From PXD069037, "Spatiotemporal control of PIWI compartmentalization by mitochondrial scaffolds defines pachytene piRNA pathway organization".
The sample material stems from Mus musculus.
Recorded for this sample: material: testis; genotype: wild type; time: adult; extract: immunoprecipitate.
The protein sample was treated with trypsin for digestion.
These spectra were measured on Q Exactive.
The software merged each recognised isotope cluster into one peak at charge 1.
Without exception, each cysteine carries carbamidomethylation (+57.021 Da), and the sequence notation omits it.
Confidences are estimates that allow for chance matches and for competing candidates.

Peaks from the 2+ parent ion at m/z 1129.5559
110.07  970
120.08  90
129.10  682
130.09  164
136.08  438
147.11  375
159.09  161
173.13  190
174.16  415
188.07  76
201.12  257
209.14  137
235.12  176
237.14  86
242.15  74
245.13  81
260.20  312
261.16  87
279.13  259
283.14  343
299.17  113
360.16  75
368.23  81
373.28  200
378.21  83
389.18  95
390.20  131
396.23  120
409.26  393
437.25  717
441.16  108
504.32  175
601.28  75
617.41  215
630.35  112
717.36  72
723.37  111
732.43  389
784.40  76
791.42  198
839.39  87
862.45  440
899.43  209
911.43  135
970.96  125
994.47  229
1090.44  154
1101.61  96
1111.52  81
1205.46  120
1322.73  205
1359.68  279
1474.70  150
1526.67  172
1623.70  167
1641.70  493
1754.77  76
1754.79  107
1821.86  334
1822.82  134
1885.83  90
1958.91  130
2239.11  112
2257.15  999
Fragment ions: 147.11 [y1], 260.20 [y2], 373.28 [y3], 504.32 [y4], 617.41 [y5], 732.43 [y6], 1526.67 [b14], 1641.70 [b15], 1754.79 [b16], 1885.83 [b17], 129.10 [y1-H2O], 130.09 [y1-NH3], 1821.86 [y16-H2O], 911.43 [y16-H2O++], 1958.91 [y17-H2O], 1623.70 [b15-H2O], 360.16 [DIM internal], 110.07 [imm(H)], 136.08 [imm(Y)]
Proposed peptides: {"AIPHPAYDDKDN[Deamidated]TSDIMLLK": 0.55}
Neutral mass: 2257.097 Da